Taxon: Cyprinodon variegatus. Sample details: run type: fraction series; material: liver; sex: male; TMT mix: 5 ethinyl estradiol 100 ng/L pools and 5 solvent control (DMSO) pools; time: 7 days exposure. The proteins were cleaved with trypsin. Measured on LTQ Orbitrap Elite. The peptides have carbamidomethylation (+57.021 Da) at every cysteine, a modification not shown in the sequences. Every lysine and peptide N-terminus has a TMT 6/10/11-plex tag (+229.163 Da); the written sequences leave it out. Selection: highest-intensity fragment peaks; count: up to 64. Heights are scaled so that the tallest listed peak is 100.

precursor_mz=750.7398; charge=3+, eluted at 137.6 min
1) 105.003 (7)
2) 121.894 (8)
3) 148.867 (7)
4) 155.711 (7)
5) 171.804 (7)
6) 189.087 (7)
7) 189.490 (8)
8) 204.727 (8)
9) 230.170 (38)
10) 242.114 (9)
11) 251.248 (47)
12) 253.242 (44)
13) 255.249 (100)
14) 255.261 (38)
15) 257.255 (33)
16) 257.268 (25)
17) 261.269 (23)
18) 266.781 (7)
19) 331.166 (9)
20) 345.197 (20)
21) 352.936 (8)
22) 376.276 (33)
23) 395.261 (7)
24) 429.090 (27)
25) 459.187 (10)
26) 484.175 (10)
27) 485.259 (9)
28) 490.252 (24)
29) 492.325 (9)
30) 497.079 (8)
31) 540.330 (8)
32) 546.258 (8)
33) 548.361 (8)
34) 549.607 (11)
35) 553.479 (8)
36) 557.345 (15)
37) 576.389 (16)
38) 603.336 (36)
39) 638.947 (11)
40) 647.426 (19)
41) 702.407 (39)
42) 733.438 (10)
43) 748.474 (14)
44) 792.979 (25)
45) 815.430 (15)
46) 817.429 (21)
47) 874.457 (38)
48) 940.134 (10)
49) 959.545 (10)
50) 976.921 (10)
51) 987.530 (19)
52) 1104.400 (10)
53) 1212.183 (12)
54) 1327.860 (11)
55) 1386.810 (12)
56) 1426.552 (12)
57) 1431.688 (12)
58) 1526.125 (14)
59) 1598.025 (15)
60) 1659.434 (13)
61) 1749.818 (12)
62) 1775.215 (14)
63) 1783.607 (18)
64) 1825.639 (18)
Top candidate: MELVN(deam)GLGGDTNATASLK
Estimated probability: 99%
Modified residues: deamidation on N5
Elemental formula: C90[13C]8H166N22[15N]2O33S
Calculated monoisotopic mass: 2249.1979 Da
Share of listed intensity explained: 30%
Protein match: hexokinase (A0A3Q2CRP7)
Precursor neutral mass: 2249.198 Da
Order taken from the database: M1-E2, G8-N12, S16-L17
Peak assignments: intact tag (230.170), y1 (376.276), b2 (490.252), y3 (576.389), b3 (603.336), y4 (647.426), b4 (702.407), y5 (748.474), y15-H2O++ (815.430), b5 (817.429), b6 (874.457), a7 (959.545), b7 (987.530), b12 (1431.688)